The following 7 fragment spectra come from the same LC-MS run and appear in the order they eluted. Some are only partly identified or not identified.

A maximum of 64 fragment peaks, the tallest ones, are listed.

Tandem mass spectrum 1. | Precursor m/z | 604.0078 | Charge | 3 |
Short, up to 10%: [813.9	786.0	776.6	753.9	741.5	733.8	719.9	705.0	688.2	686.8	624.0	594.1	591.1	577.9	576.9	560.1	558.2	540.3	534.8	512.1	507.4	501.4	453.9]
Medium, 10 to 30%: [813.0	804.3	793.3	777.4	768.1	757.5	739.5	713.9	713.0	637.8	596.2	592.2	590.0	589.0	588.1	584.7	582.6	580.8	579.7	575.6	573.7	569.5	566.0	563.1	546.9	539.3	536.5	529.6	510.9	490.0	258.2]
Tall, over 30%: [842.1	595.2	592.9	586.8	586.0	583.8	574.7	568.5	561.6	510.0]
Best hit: unknown

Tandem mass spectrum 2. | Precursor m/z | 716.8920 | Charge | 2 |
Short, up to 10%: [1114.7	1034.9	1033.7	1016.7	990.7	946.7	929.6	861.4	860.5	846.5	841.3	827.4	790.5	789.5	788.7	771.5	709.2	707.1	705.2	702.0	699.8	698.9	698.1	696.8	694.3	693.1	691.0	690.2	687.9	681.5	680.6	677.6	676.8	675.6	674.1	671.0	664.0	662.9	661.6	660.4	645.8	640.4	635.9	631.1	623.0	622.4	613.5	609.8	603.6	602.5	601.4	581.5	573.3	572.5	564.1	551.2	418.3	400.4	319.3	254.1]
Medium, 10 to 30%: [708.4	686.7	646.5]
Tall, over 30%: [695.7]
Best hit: ATVQSR(cit)EGGKVTAK
Certainty: probable
Mods: citrullination on R6
Bonds covered: 6 of 13
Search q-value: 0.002
Peaks accounted for: 581.5 = y_11^2; 631.1 = y_12^2; 660.4 = y_7; 681.5 = y_13^2; 789.5 = y_8; 790.5 = y_8 isotope; 1033.7 = y_10; 1034.9 = y_10 isotope

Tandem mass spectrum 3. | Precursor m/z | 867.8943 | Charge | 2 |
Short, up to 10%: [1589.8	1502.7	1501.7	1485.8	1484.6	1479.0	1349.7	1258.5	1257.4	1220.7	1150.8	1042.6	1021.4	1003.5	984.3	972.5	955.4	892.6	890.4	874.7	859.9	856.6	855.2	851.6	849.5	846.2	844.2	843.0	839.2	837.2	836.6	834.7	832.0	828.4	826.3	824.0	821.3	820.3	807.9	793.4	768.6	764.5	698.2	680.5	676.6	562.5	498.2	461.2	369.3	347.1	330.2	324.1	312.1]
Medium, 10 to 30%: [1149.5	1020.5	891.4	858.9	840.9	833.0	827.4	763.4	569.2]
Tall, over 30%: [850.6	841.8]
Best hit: QAE(cam)EAEEQSNTNLSK
Certainty: possible
Other possibilities: QAEE(cam)AEEQSNTNLSK, unlikely; (cam)-QAEEAEEQSNTNLSK, unlikely
Peaks accounted for (top candidate): 330.2 = y_3-NH3; 347.1 = y_3; 369.3 = b_3-NH3; 461.2 = y_4; 498.2 = b_4-NH3; 562.5 = y_5; 569.2 = b_5-NH3; 676.6 = y_6; 698.2 = b_6-NH3; 763.4 = y_7; 764.5 = y_7 isotope; 826.3 = b_7-H2O; 827.4 = b_7-NH3; 828.4 = b_7-NH3 isotope; 844.2 = b_7; 858.9 = precursor-H2O^2; 891.4 = y_8; 892.6 = y_8 isotope; 955.4 = b_8-NH3; 972.5 = b_8; 1003.5 = y_9-NH3; 1020.5 = y_9; 1021.4 = y_9 isotope; 1042.6 = b_9-NH3; 1149.5 = y_10; 1220.7 = y_11; 1257.4 = b_11-NH3; 1258.5 = b_11-NH3 isotope; 1349.7 = y_12; 1484.6 = b_13-NH3; 1485.8 = b_13-NH3 isotope; 1501.7 = b_13; 1502.7 = b_13 isotope; 1589.8 = y_14-NH3

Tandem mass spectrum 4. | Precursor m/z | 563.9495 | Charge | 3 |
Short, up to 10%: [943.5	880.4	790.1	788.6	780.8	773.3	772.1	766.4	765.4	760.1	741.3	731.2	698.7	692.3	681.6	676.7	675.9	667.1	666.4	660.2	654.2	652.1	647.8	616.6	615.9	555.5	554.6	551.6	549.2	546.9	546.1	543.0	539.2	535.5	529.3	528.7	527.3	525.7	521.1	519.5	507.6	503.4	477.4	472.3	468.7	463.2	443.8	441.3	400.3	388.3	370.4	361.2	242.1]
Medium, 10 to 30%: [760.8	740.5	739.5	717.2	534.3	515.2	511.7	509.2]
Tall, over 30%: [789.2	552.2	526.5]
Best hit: IPEGEK(cam)VDFDDIQK
Certainty: unlikely
Other possibilities: IPEGE(cam)KVDFDDIQK, unlikely; IPEGEKVD(cam)FDDIQK, unlikely
Peaks accounted for (top candidate): 388.3 = y_3; 526.5 = y_13^3 or b_5; 675.9 = y_11^2; 765.4 = y_6; 789.2 = y_13^2; 880.4 = y_7

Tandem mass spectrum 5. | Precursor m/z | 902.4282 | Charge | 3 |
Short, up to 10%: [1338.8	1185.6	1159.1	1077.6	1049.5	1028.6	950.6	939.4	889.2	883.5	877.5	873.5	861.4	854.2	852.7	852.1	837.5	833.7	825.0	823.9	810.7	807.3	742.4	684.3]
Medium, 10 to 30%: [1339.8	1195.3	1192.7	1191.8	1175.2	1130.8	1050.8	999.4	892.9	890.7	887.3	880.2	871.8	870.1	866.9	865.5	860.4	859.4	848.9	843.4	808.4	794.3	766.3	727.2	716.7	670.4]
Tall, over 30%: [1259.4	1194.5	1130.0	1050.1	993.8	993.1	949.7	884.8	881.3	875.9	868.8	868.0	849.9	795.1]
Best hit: unknown

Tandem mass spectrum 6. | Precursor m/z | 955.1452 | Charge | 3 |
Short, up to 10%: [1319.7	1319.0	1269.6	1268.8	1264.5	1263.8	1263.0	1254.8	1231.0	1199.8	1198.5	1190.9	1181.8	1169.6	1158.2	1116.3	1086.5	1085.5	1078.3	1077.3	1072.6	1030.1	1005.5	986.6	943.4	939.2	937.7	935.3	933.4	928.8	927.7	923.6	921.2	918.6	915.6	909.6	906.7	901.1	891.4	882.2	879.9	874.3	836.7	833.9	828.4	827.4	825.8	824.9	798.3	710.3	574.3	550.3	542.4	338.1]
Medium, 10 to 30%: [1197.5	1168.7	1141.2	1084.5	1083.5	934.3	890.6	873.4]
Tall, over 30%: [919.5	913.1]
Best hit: IIENLHDVAYKNALAN(deam)PLYC(cam)PDYR
Certainty: possible
Other possibilities: IIENLHDVAYKN(deam)ALANPLYC(cam)PDYR, unlikely
Peaks accounted for (top candidate): 338.1 = y_2; 550.3 = y_4; 710.3 = y_5; 873.4 = y_6; 874.3 = y_6 isotope; 1005.5 = b_9; 1072.6 = y_18^2; 1083.5 = y_8; 1084.5 = y_8 isotope; 1141.2 = y_19^2; 1168.7 = b_10; 1169.6 = b_10 isotope; 1197.5 = y_20^2; 1263.8 = b_22^2; 1268.8 = a_11; 1319.0 = y_22^2

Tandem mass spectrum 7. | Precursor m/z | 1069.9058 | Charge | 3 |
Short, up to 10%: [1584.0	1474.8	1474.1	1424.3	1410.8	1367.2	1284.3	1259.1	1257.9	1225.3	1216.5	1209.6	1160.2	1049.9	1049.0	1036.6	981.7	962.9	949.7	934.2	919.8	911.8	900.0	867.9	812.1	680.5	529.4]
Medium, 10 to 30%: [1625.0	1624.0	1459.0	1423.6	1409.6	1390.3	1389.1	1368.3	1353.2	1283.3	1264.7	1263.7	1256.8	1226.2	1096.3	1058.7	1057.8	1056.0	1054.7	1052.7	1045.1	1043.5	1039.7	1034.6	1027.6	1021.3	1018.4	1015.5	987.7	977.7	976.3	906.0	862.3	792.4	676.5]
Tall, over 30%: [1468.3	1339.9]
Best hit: RVAEQELLDASERVQ(deam)LLHTQNTSLINTK
Certainty: possible
Other possibilities: RVAEQELLDASER(cit)VQLLHTQNTSLINTK, unlikely; RVAEQ(deam)ELLDASERVQLLHTQNTSLINTK, unlikely
Peaks accounted for (top candidate): 934.2 = y_16^2; 949.7 = b_25^3; 987.7 = b_26^3; 1018.4 = y_9; 1045.1 = b_18^2; 1054.7 = b_9; 1216.5 = b_21^2; 1256.8 = y_11; 1257.9 = y_11 isotope; 1367.2 = b_24^2; 1423.6 = b_25^2

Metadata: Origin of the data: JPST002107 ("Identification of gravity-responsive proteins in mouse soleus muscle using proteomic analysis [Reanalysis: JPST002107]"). Organism: Mus musculus. The peptides come from proteins digested with trypsin. Instrument: LTQ Orbitrap Elite (fragmentation by CID). Fragment masses are of low resolution, good to about 0.5 m/z.